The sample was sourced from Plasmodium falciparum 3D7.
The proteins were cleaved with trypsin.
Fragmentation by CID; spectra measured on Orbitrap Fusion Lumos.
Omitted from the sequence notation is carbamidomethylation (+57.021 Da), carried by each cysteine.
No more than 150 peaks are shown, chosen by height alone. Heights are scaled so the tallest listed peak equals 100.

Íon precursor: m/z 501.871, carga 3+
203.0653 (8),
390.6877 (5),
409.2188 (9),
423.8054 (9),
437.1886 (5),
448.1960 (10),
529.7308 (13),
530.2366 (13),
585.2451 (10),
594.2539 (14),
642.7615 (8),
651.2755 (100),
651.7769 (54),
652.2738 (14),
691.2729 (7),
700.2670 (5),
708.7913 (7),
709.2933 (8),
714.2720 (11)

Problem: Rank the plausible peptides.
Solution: SDNEYDHYGFEK 99%

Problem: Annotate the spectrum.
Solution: 390.69 [y6 2+], 448.20 [y7 2+], 529.73 [y8 2+], 594.25 [y9 2+], 651.28 [y10 2+], 708.79 [y11 2+], 203.07 [b2], 585.25 [y9-H2O 2+], 642.76 [y10-NH3 2+], 700.27 [y11-NH3 2+], 530.24 [y8 2+ 13C], 651.78 [y10 2+ 13C], 652.27 [y10 2+ 13C2], 709.29 [y11 2+ 13C]